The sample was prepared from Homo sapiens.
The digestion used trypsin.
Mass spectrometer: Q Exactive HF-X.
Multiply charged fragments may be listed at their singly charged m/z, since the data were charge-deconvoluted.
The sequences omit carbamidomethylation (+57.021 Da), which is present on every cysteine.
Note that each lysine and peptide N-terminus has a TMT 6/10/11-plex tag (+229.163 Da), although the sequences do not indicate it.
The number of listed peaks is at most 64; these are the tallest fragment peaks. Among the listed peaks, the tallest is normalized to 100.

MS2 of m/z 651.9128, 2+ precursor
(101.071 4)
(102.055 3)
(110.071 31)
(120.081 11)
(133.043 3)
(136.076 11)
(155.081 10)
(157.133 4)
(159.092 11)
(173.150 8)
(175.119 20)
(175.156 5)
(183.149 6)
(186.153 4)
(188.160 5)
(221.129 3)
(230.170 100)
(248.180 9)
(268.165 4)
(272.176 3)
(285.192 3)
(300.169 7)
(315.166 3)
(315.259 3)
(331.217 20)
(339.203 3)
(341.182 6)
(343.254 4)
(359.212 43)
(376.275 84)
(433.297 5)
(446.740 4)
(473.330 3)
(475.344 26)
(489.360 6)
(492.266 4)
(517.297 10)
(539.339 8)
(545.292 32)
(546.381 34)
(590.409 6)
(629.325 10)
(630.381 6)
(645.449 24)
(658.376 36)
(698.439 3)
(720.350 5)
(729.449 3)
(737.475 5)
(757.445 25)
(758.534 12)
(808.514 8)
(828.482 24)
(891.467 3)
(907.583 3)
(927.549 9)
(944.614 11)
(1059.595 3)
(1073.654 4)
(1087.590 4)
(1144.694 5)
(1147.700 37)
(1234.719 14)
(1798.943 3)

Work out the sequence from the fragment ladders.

The precursor ion (m/z 651.9128, charge 2+) has a neutral mass of 1301.811 Da.

y ladder, read from the C-terminal end, beginning with water plus a proton (19.018):
y1 376.275: +357.257 = K(+229.16)
y2 475.344: +99.069 = V
y3 546.381: +71.037 = A
y4 645.449: +99.068 = V
y5 758.534: +113.085 = L/I
y6 944.614: +186.080 = W
From the last y ion to the intact peptide (MH+): 358.20 = E with the terminal +229.16

Reading the b ions from the N-terminus, with a proton (1.007) as the start:
b1 359.212: +358.205 = E with the terminal +229.16
b2 545.292: +186.080 = W
b3 658.376: +113.084 = L/I
b4 757.445: +99.069 = V
b5 828.482: +71.037 = A
b6 927.549: +99.067 = V
Subtracting water and the last b ion from MH+: 357.26 = K(+229.16)

We match the spectrum to EWLVAVK, calculated mass 1301.811 Da. The ladders do not distinguish L from I.

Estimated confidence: 0.99
Fragment assignments: 102.055 immonium E, 159.092 immonium W, 230.170 tag ion, 272.176 int. WL-CO, 300.169 int. WL, 331.217 a1, 359.212 b1, 376.275 y1, 475.344 y2, 517.297 a2, 545.292 b2, 546.381 y3, 630.381 a3, 645.449 y4, 658.376 b3, 729.449 a4, 757.445 b4, 758.534 y5, 828.482 b5, 927.549 b6, 944.614 y6